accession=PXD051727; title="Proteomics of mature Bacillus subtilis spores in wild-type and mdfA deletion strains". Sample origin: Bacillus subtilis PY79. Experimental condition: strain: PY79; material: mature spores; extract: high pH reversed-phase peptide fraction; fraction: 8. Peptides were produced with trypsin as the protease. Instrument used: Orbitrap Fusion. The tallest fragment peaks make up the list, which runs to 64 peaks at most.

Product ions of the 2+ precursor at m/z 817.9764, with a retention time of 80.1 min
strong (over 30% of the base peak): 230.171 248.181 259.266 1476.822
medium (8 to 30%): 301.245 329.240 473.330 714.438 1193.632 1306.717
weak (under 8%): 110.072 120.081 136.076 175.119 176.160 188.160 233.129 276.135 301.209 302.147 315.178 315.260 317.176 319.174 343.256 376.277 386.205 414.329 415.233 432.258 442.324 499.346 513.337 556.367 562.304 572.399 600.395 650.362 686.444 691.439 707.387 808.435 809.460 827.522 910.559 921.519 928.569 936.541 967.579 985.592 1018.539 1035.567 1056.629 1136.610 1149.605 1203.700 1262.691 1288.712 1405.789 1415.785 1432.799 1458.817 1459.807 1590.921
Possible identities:
- (tmt)-VIGTNLTGAFLGSR (very strong)
PTMs: a TMT 6/10/11-plex tag on the N-terminus
Molecular formula: C70[13C]4H124N19[15N]O21
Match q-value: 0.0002
Labelled peaks: 120.081 (imm(F)); 175.119 (y1); 230.171 (cleaved tag); 276.135 (internal GAF); 301.245 (a1); 302.147 (y3-NH3); 319.174 (y3); 329.240 (b1); 386.205 (internal IGTN); 414.329 (a2); 415.233 (y4-NH3); 432.258 (y4); 442.324 (b2); 499.346 (b3); 562.304 (y5-NH3); 572.399 (a4); 600.395 (b4); 650.362 (y6); 686.444 (a5); 707.387 (y7); 714.438 (b5); 808.435 (y8); 809.460 (prec-NH3++); 827.522 (b6); 910.559 (b7-H2O); 921.519 (y9); 928.569 (b7); 967.579 (b8-H2O); 985.592 (b8); 1018.539 (y10-NH3); 1035.567 (y10); 1056.629 (b9); 1136.610 (y11); 1193.632 (y12); 1203.700 (b10); 1288.712 (y13-H2O); 1306.717 (y13)